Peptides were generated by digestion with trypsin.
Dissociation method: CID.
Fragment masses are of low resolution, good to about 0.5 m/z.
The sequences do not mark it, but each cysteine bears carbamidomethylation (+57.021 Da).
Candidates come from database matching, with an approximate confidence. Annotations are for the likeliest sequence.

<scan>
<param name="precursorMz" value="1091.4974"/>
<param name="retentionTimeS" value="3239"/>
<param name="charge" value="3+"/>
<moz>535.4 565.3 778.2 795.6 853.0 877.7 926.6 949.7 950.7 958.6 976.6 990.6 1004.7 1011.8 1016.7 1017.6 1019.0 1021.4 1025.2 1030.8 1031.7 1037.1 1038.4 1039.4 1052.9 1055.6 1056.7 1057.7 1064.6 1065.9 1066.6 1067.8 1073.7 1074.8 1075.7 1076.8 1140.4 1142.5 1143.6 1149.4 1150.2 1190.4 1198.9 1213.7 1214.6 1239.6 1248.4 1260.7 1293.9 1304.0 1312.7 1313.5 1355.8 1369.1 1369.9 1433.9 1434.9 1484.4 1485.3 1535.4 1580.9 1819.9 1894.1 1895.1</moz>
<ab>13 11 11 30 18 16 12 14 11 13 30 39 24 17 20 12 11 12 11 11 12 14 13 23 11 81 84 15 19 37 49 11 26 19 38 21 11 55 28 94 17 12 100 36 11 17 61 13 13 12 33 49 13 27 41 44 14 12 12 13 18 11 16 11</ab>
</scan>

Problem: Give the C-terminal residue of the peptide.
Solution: Lysine, written K.

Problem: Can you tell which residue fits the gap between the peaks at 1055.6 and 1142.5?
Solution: The residue mass of serine (S) is 87.0, which matches the gap of 86.9.

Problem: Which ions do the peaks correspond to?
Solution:
  565.3 y5+
  795.6 y7+ or y14++
  853.0 y15++
  877.7 b8+
  926.6 y16++
  958.6 y8+
  976.6 b9+
  990.6 y17++
  1030.8 b18++
  1055.6 y9+
  1065.9 b19++
  1075.7 y19-H2O++
  1142.5 y10+
  1143.6 y10+ isotope
  1149.4 y20++
  1198.9 y21++
  1213.7 y11+
  1214.6 y11+ isotope
  1248.4 y22++
  1293.9 b12+
  1312.7 y23++
  1369.1 y24++
  1433.9 y25++ or y13+
  1484.4 y26++

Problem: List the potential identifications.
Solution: GFTTELEVVEGMQFDRGYASPYMVTDSDK
Confidence in the match: very strong

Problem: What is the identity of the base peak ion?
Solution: m/z 1198.9 = y21++; the last 21 residues (VEGMQFDRGYASPYMVTDSDK), charge 2+.

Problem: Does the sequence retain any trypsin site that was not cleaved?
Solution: 1 altogether: after R16.

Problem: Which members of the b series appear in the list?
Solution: b8, b9, b12, b18 and b19.

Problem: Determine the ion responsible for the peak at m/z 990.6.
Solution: The ion observed at m/z 990.6 is y17++. It represents the last 17 residues (QFDRGYASPYMVTDSDK), charge 2+.